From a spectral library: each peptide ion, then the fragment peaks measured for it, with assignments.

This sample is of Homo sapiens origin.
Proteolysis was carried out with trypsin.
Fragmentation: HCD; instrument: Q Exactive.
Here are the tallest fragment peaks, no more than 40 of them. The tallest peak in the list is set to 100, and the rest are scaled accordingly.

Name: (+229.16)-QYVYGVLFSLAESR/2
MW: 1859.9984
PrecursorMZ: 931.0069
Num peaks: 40
120.081 17 imm F
136.076 9 imm Y
138.055 20
158.092 8 y1-NH3
175.119 27 y1
175.156 6
188.160 9
230.170 100 intact tag
245.124 9 y2-NH3
247.196 14
248.181 16
262.151 56 y2
330.181 7
330.233 46 a1
358.229 90 b1
376.276 18
433.243 6 YGVL internal
477.323 23
493.297 23 a2
521.293 75 b2
561.290 16
590.407 14
592.368 14 a3
620.360 56 b3
674.375 21
783.419 26 b4
788.461 7
809.413 7 y7
840.446 37 b5
922.498 20 y8
939.513 55 b6
1029.602 6
1052.597 27 b7
1078.590 32 y10
1241.650 48 y11
1268.685 7 b9-H2O
1340.716 24 y12
1503.783 45 y13
1631.855 8
1703.879 41
P(correct): 0.99